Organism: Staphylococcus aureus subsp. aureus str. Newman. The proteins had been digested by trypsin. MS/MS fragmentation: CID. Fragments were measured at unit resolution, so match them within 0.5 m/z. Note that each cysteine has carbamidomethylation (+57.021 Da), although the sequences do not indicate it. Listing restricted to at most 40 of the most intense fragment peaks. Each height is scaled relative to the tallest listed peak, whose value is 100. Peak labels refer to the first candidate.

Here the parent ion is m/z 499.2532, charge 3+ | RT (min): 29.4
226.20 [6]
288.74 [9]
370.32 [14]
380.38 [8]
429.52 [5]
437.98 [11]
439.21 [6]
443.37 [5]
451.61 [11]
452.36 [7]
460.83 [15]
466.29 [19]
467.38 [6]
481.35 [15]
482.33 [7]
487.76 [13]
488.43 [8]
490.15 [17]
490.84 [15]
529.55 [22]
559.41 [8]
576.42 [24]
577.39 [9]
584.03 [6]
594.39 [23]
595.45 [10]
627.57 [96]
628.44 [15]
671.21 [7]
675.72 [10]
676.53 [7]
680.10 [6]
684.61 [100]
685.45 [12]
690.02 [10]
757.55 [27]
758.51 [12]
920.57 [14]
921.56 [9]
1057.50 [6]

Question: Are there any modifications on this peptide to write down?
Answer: Nope.

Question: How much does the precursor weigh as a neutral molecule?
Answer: The calculation (m/z − 1.00728) × 3 returns 1494.738 Da.

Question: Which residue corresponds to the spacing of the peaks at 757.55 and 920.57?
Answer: Spacing 163.02 -> tyrosine (Y), residue mass 163.06.

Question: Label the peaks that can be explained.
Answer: [(466.29, "y3"), (594.39, "y4"), (757.55, "y5"), (920.57, "y6"), (460.83, "y6 2+"), (1057.50, "y7"), (529.55, "y7 2+"), (627.57, "y9 2+"), (684.61, "y10 2+"), (576.42, "b5"), (288.74, "b5 2+"), (370.32, "b6 2+"), (226.20, "b2-NH3"), (559.41, "b5-NH3"), (467.38, "y3 M+1"), (595.45, "y4 M+1"), (758.51, "y5 M+1"), (921.56, "y6 M+1")]

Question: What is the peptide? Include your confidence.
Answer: KNPVHYYQYQR (very high, 99%)

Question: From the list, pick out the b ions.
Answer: b5 and b6.

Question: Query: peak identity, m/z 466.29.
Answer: m/z 466.29 corresponds to y3, i.e. the last 3 residues (YQR), charge 1+.